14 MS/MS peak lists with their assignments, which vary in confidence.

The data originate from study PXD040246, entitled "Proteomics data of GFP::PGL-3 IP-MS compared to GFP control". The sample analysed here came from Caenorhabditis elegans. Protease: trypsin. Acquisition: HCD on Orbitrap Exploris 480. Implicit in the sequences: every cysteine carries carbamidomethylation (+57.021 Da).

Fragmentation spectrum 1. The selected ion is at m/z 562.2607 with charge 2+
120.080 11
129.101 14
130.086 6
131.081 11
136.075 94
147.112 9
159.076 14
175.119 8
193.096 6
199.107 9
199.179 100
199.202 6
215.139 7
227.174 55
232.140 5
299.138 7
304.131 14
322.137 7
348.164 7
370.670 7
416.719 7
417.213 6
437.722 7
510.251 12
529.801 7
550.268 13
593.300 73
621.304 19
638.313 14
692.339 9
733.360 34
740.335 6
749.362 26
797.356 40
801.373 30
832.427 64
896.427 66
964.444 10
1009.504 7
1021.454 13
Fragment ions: 136.08 -> immonium Y | 801.37 -> y6+ | 304.13 -> b3-H2O+ | 129.10 -> y1-H2O+ | 159.08 -> b2+ | 638.31 -> y5+ | 1021.45 -> y8+ | 510.25 -> y4+ | 131.08 -> a2+ | 120.08 -> immonium F | 964.44 -> y7+ | 147.11 -> y1+ | 322.14 -> b3+ | 130.09 -> y1-NH3+
Suggested sequence: TGYYQDFTK selected as M+1
Confidence: 0.99

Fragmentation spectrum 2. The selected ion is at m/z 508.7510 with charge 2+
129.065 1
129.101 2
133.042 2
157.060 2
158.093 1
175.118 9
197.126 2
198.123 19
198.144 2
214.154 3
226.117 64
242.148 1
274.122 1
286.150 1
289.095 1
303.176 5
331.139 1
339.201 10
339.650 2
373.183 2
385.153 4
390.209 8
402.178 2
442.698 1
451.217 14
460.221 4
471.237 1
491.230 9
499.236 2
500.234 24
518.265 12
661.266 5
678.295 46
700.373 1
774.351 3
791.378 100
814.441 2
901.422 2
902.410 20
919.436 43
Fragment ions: 791.38 -> y6+ | 226.12 -> b2+ | 678.30 -> y5+ | 919.44 -> y7+ | 500.23 -> p-NH3++ | 902.41 -> y7-NH3+ | 198.12 -> a2+ | 451.22 -> y7-H2O++ | 518.27 -> y4+ | 339.20 -> b3+ | 175.12 -> y1+ | 390.21 -> y3+ | 303.18 -> y2+ | 661.27 -> y5-NH3+ | 460.22 -> y7++ | 774.35 -> y6-NH3+ | 214.15 -> int. QL-CO | 339.65 -> y5++ | 499.24 -> b4+ | 133.04 -> immonium C(cam) | 373.18 -> y3-NH3+ | 402.18 -> int. QLC | 901.42 -> y7-H2O+ | 242.15 -> int. QL | 331.14 -> y5-NH3++ | 286.15 -> y2-NH3+ | 289.10 -> int. CQ | 471.24 -> a4+ | 274.12 -> int. LC | 158.09 -> y1-NH3+
Suggested sequence: PQLCQSQR
Confidence: 0.99

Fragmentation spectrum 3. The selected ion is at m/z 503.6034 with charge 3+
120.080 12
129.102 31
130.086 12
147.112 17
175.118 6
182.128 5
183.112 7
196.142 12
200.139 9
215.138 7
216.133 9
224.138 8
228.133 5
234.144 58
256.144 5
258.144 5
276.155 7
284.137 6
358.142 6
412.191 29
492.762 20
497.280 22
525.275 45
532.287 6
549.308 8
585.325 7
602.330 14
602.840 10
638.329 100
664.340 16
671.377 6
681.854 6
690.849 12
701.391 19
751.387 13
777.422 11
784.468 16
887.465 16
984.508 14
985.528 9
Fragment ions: 638.33 -> b11++ | 234.14 -> y2+ | 525.28 -> b5+ | 129.10 -> y1-H2O+ | 412.19 -> b4+ | 497.28 -> a5+ | 492.76 -> y8++ | 701.39 -> y6+ | 147.11 -> y1+ | 887.47 -> y7+ | 602.33 -> y5+ | 984.51 -> y8+ | 751.39 -> int. PWVRPD | 130.09 -> y1-NH3+ | 216.13 -> y2-H2O+ | 549.31 -> y9++ | 215.14 -> int. TL | 284.14 -> int. PW | 681.85 -> b12++ | 532.29 -> b9++ | 256.14 -> int. PW-CO
Suggested sequence: RN(-nh3)GTLPWVRPDSK
Confidence: 0.70
Other contenders: something unlisted (0.30)

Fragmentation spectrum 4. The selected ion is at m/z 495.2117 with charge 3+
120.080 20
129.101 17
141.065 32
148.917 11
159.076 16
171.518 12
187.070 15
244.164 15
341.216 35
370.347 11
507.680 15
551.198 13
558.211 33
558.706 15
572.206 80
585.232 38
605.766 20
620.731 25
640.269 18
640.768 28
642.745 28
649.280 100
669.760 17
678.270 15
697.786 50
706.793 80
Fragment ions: 649.28 -> y10++ | 706.79 -> y11++ | 697.79 -> y11-H2O++ | 341.22 -> y3+ | 640.77 -> y10-NH3++ | 120.08 -> immonium F | 605.77 -> y9++ | 640.27 -> y10-H2O++ | 129.10 -> y1-H2O+ | 159.08 -> a2+ | 187.07 -> b2+ | 244.16 -> y2+
Suggested sequence: ADSFFNFFEPPK plus a calcium ion in place of two protons (+37.947 Da), site not determined
Confidence: 0.40
Other contenders: something unlisted (0.60)

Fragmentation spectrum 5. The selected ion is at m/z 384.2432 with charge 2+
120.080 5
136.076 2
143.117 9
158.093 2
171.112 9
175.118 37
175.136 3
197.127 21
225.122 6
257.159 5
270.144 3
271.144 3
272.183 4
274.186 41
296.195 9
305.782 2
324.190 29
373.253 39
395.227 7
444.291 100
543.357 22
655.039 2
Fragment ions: 444.29 -> y4+ | 274.19 -> y2+ | 373.25 -> y3+ | 175.12 -> y1+ | 324.19 -> b3+ | 543.36 -> y5+ | 197.13 -> a2+ | 296.20 -> a3+ | 143.12 -> int. VA-CO | 171.11 -> int. VA | 395.23 -> b4+ | 225.12 -> b2+ | 257.16 -> y2-NH3+ | 272.18 -> y5++ | 158.09 -> y1-NH3+
Suggested sequence: (pyro)-ELVAVVR
Confidence: 0.75
Other contenders: something unlisted (0.25)

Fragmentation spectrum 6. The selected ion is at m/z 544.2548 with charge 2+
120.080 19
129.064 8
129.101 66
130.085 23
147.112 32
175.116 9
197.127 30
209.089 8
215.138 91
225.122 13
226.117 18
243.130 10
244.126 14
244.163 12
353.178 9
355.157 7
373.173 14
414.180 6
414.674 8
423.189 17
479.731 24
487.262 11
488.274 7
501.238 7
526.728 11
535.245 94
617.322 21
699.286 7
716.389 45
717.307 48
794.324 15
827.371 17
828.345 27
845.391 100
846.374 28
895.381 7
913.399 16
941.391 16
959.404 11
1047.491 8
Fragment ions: 535.25 -> p-H2O++ | 215.14 -> a2+ | 129.10 -> y1-H2O+ | 717.31 -> y6+ | 147.11 -> y1+ | 828.35 -> y7-NH3+ | 479.73 -> y8++ | 130.09 -> y1-NH3+ | 120.08 -> immonium F | 423.19 -> y7++ | 941.39 -> b8+ | 913.40 -> a8+ | 794.32 -> b7+ | 225.12 -> b2-H2O+ | 243.13 -> b2+ | 353.18 -> b3-H2O+ | 414.67 -> y7-NH3++ | 414.18 -> y7-H2O++
Suggested sequence: EIQSEQGFK and a sodium ion in place of a proton (+21.982 Da), position not fixed by the fragments
Confidence: 0.90

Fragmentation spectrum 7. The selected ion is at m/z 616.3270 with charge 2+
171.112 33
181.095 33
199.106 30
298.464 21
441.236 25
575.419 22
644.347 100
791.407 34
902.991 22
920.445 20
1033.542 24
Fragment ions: 644.35 -> y6+ | 791.41 -> y7+ | 171.11 -> a2+ | 181.10 -> b2-H2O+ | 199.11 -> b2+ | 441.24 -> b4+ | 1033.54 -> y9+ | 920.45 -> y8+
Suggested sequence: PTLEFPAPFGR
Confidence: 0.90

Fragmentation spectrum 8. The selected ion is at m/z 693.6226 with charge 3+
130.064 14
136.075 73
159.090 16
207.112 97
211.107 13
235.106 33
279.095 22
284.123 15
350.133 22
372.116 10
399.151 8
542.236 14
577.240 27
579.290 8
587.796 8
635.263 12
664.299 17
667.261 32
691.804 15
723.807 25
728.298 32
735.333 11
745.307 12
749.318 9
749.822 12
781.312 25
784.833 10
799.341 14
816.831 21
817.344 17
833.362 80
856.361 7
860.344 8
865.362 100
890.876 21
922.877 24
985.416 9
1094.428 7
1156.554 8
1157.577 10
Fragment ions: 865.36 -> y15++ | 207.11 -> a2+ | 833.36 -> y15-CH4SO++ | 136.08 -> immonium Y | 235.11 -> b2+ | 728.30 -> y6+ | 667.26 -> y11++ | 577.24 -> y15+++ | 723.81 -> y12++ | 781.31 -> y13++ | 922.88 -> y16++ | 350.13 -> b3+ | 279.10 -> int. YD | 890.88 -> y16-CH4SO++ | 816.83 -> y14++ | 664.30 -> y6-CH4SO+ | 159.09 -> immonium W | 691.80 -> y12-CH4SO++ | 284.12 -> int. DPA | 542.24 -> y4+ | 799.34 -> y7+ | 749.82 -> y13-CH4SO++ iso1 | 635.26 -> y11-CH4SO++ | 735.33 -> y7-CH4SO+ | 784.83 -> y14-CH4SO++ | 749.32 -> y13-CH4SO++ | 985.42 -> y8+ | 399.15 -> int. DPAD | 1094.43 -> b10+ | 856.36 -> y15-H2O++
Suggested sequence: AYDPADLPNDWAGEGM(ox)YR plus a sodium ion in place of a proton (+21.982 Da), site not determined
Confidence: 0.90

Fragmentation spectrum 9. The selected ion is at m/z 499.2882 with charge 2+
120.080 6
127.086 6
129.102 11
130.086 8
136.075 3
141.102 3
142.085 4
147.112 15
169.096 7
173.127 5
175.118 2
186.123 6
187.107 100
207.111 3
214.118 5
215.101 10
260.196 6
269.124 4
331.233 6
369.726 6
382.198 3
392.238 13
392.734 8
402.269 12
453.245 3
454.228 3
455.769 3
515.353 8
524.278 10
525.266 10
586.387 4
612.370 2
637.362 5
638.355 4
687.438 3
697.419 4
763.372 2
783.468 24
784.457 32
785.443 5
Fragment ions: 187.11 -> a2+ | 783.47 -> y8+ | 147.11 -> y1+ | 392.24 -> y8++ | 402.27 -> y4+ | 129.10 -> y1-H2O+ | 215.10 -> b2+ | 515.35 -> y5+ | 130.09 -> y1-NH3+ | 186.12 -> int. VN-CO | 260.20 -> y2+ | 331.23 -> y3+ | 214.12 -> int. VN | 586.39 -> y6+ | 269.12 -> int. NT(-h2o)A
Suggested sequence: DVNT(-h2o)AIAAIK
Confidence: 0.65
Other contenders: something unlisted (0.35)

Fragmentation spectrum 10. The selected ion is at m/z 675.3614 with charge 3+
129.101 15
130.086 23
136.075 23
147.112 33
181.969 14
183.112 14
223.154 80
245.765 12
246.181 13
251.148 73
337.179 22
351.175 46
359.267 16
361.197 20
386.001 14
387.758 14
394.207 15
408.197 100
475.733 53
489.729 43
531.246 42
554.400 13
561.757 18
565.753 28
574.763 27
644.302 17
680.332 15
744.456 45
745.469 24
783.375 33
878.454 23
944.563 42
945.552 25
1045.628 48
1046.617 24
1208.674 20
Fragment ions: 408.20 -> b8++ | 223.15 -> a2+ | 251.15 -> b2+ | 1045.63 -> y10+ | 351.18 -> b7++ | 744.46 -> y7+ | 489.73 -> b9++ | 531.25 -> b10-H2O++ | 944.56 -> y9+ | 783.38 -> b15++ | 147.11 -> y1+ | 574.76 -> b11-H2O++ | 878.45 -> y17-NH3++ | 130.09 -> y1-NH3+ | 136.08 -> immonium Y | 361.20 -> b3-H2O+ | 1208.67 -> y11+ | 359.27 -> y3+ | 129.10 -> y1-H2O+ | 246.18 -> y2+
Suggested sequence: HIQAGGHNYTSITGQVLVK selected as M+1
Confidence: 0.99

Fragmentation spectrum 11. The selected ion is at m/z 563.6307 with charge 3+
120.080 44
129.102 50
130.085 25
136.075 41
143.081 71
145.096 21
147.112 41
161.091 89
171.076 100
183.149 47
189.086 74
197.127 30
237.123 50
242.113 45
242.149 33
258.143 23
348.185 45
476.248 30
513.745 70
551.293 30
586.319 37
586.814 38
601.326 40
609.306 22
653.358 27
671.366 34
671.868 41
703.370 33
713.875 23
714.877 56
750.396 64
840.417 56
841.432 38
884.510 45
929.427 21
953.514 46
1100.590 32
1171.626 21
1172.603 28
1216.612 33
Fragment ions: 171.08 -> b2-H2O+ | 161.09 -> a2+ | 189.09 -> b2+ | 750.40 -> y15++ | 714.88 -> y14++ | 840.42 -> y8+ | 129.10 -> y1-H2O+ | 953.51 -> y9+ | 242.11 -> b3-H2O+ | 348.19 -> y4+ | 120.08 -> immonium F | 147.11 -> y1+ | 671.87 -> y13++ iso1 | 586.32 -> y11++ | 671.37 -> y13++ | 242.15 -> int. QI | 703.37 -> y7+ | 1100.59 -> y10+ | 130.09 -> y1-NH3+ | 258.14 -> int. SGL | 1171.63 -> y11+
Suggested sequence: STASGLAFLHNQIGGSK selected as M+1
Confidence: 0.99

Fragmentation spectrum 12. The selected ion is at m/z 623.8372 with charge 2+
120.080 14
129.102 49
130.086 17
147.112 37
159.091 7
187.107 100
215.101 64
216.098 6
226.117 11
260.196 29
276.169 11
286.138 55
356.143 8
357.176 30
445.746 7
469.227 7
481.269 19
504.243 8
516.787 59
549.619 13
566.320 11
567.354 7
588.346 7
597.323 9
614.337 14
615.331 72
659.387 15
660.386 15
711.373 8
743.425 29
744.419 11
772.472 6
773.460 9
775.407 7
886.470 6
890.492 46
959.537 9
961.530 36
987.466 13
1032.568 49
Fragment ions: 187.11 -> a2+ | 615.33 -> y5+ | 215.10 -> b2+ | 516.79 -> y9++ | 286.14 -> b3+ | 129.10 -> y1-H2O+ | 1032.57 -> y9+ | 890.49 -> y7+ | 147.11 -> y1+ | 961.53 -> y8+ | 357.18 -> b4+ | 743.43 -> y6+ | 260.20 -> y2+ | 481.27 -> y8++ | 130.09 -> y1-NH3+ | 120.08 -> immonium F | 987.47 -> b9+ | 276.17 -> int. FK | 566.32 -> y10++ | 597.32 -> y5-H2O+ | 356.14 -> int. PEE | 711.37 -> b7-H2O+ | 504.24 -> b5+ | 445.75 -> y7++ | 469.23 -> int. PEEL
Suggested sequence: DVAAFKPEELK
Confidence: 0.99

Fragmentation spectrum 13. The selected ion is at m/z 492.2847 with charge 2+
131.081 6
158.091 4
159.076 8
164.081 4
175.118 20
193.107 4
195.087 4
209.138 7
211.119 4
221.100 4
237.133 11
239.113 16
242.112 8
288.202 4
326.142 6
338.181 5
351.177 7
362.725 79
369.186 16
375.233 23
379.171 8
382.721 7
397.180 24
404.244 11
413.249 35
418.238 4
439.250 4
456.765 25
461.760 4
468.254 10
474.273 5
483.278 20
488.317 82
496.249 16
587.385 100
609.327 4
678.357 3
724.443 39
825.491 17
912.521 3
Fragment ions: 587.39 -> y5+ | 488.32 -> y4+ | 362.73 -> y6++ | 724.44 -> y6+ | 413.25 -> y7++ | 456.77 -> y8++ | 397.18 -> b4+ | 375.23 -> y3+ | 483.28 -> p-H2O++ | 175.12 -> y1+ | 825.49 -> y7+ | 496.25 -> b5+ | 369.19 -> a4+ | 239.11 -> int. TH | 404.24 -> y7-H2O++ | 237.13 -> int. HV | 468.25 -> a5+ | 242.11 -> b3-H2O+ | 159.08 -> b2+ | 379.17 -> b4-H2O+ | 209.14 -> int. HV-CO | 131.08 -> a2+ | 326.14 -> int. STH | 338.18 -> int. THV | 158.09 -> y1-NH3+ | 211.12 -> int. TH-CO | 221.10 -> int. TH-H2O | 609.33 -> b6+ | 288.20 -> y2+ | 912.52 -> y8+ | 678.36 -> b7-H2O+
Suggested sequence: ASTHVLSLR
Confidence: 0.99

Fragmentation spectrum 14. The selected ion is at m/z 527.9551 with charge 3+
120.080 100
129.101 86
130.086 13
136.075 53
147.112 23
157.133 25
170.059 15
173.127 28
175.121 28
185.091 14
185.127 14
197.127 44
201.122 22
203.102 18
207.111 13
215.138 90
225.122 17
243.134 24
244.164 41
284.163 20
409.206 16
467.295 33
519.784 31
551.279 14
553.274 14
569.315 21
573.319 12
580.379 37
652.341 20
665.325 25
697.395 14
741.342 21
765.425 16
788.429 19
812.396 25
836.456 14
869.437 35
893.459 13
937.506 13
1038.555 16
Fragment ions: 215.14 -> a2+ | 129.10 -> y1-H2O+ | 244.16 -> y2+ | 519.78 -> y9++ | 243.13 -> b2+ | 147.11 -> y1+ | 569.32 -> y10++ | 652.34 -> y5+ | 225.12 -> b2-H2O+ | 1038.56 -> y9+ | 765.43 -> y6+ | 553.27 -> y4+ | 836.46 -> y7+ | 130.09 -> y1-NH3+ | 937.51 -> y8+
Suggested sequence: ELTTVTTALVKT(ph)PK
Confidence: 0.95